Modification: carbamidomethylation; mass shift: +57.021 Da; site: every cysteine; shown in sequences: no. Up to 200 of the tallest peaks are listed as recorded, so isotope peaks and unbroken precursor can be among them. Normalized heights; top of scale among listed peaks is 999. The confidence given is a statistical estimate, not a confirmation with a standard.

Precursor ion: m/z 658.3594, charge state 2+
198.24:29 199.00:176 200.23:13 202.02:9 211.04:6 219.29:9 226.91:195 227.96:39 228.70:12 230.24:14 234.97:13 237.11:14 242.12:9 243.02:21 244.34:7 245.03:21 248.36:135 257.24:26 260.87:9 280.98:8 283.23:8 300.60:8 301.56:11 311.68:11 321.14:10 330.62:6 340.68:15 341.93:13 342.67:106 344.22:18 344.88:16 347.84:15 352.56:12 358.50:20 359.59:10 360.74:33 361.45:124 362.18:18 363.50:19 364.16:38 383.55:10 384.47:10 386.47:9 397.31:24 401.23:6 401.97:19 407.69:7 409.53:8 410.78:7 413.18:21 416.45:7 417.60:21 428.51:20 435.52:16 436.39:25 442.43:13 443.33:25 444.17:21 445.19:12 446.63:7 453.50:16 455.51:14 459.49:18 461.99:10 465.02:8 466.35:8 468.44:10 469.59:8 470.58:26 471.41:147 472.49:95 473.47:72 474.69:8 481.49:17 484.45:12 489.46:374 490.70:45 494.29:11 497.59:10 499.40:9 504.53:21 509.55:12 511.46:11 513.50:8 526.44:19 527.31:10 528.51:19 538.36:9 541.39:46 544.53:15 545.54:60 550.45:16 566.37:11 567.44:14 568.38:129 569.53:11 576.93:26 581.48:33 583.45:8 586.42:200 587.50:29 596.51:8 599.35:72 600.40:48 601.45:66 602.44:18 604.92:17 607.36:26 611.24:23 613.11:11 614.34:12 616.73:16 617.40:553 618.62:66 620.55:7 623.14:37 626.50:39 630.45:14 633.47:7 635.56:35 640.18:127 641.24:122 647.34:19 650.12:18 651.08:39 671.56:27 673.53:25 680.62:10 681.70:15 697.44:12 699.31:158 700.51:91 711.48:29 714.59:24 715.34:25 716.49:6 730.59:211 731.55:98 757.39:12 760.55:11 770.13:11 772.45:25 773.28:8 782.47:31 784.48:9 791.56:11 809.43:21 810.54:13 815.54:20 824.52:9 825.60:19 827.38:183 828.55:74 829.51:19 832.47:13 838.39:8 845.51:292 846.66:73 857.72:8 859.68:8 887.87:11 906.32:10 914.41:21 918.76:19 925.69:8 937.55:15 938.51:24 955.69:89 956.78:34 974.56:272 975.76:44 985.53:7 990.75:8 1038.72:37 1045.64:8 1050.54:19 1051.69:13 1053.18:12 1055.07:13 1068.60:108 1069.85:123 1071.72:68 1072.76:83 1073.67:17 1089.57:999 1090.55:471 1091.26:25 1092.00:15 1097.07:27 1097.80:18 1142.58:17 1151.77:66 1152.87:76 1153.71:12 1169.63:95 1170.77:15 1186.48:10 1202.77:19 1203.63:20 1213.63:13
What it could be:
1. LLDEDIQQLTK (99%)
Chemical formula: C57H98N14O21
Precursor mass error: +0.9 ppm
Matched intensity: 58%
Bonds covered: 9 of 10
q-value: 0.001
From protein: ESAT-6-like protein (SLIV_09975, A0ABN4DNU5)
Position in protein: 28-38
Observed mass: 1314.704 Da
Order taken from the database: none
Annotated peaks:
m/z 248.36: y2
m/z 361.45: y3
m/z 489.46: y4
m/z 617.40: y5
m/z 730.59: y6
m/z 845.51: y7
m/z 974.56: y8
m/z 1089.57: y9
m/z 471.41: b4
m/z 586.42: b5
m/z 699.31: b6
m/z 827.38: b7
m/z 955.69: b8
m/z 1068.60: b9
m/z 1169.63: b10
m/z 599.35: y5-H2O
m/z 1071.72: y9-H2O
m/z 568.38: b5-H2O
m/z 809.43: b7-H2O
m/z 938.51: b8-NH3
m/z 1151.77: b10-H2O
m/z 199.00: a2
m/z 443.33: a4
m/z 569.53: b5-H2O isotope
m/z 587.50: b5 isotope
m/z 700.51: b6 isotope
m/z 731.55: y6 isotope
m/z 810.54: b7-H2O isotope
m/z 846.66: y7 isotope
m/z 956.78: b8 isotope
m/z 1090.55: y9 isotope
m/z 1170.77: b10 isotope

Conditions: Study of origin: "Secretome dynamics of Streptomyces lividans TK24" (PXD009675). The biological material was derived from Streptomyces lividans TK24. Sample details: strain: TK24; material: culture supernatant (secretome); medium: minimal medium; time: late-log exponential phase; method: in-solution digestion. Proteolysis: trypsin. How were the ions fragmented? By CID. Fragment tolerance: 0.5 m/z.